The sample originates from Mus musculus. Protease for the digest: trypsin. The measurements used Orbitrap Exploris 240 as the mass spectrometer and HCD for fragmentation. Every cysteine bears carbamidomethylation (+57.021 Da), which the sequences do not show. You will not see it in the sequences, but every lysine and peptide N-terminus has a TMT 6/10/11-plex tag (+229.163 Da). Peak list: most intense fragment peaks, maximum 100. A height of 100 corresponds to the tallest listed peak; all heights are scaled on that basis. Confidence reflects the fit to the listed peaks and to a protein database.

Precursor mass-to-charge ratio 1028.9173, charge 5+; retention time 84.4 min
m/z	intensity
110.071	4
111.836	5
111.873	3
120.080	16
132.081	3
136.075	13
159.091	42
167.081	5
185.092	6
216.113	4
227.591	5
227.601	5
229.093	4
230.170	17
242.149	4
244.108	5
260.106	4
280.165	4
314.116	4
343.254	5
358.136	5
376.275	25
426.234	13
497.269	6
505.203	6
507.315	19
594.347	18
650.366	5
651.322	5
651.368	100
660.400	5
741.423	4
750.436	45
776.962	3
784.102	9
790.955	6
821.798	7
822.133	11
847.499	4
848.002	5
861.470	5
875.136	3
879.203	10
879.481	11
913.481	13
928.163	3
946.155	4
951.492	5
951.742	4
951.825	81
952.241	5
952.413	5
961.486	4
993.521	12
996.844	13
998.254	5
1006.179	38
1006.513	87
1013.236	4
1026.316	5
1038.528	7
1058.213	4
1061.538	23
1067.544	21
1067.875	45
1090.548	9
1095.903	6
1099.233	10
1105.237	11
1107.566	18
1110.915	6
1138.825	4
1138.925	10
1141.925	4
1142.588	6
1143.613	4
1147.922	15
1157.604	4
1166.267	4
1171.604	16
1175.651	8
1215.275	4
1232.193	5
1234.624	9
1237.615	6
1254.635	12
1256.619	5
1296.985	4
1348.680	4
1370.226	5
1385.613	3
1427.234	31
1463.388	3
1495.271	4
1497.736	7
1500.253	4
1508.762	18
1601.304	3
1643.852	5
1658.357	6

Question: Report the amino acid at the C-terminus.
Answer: It is lysine (K).

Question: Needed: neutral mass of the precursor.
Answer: The neutral mass is 5139.550 Da, from (m/z − 1.00728) × 5.

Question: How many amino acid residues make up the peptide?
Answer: The peptide is 37 residues long.

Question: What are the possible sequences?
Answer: ITIFEKENFIGRQWEICDDYPSLQAMGWFNNEVGSMK (99%)

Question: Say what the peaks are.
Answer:
- Imm-F, 120.080
- Imm-Y, 136.075
- Imm-W, 159.091
- int PS-H2O, 167.081
- int PS, 185.092
- int GW-CO, 216.113
- int NN, 229.093
- tag ion, 230.170
- int LQ, 242.149
- int GW, 244.108
- int AMG, 260.106
- b1, 343.254
- int NNE, 358.136
- y1, 376.275
- int PSLQ, 426.234
- y7^2, 497.269
- int FNNE, 505.203
- y2, 507.315
- y3, 594.347
- y4, 651.368
- b7^2, 660.400
- y5, 750.436
- b15^3, 784.102
- b9^2, 790.955
- b16^3, 821.798
- b16^3 M+1, 822.133
- b10^2, 847.499
- b10^2 M+1, 848.002
- y6-H2O, 861.470
- b17^3, 875.136
- y6, 879.481
- b18^3, 913.481
- b19^3, 951.825
- y7, 993.521
- b20^3, 1006.179
- b20^3 M+1, 1006.513
- b21^3, 1038.528
- b22^3, 1067.544
- b22^3 M+1, 1067.875
- y8-NH3, 1090.548
- b23^3, 1105.237
- y8, 1107.566
- b24^3, 1147.922
- b25^3, 1171.604
- b15^2, 1175.651
- b26^3, 1215.275
- b16^2, 1232.193
- y9-NH3, 1237.615
- y9, 1254.635
- b19^2, 1427.234
- y11, 1497.736
- b20-NH3^2, 1500.253
- b20^2, 1508.762

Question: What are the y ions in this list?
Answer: y1, y2, y3, y4, y5, y6, y7, y8, y9 and y11.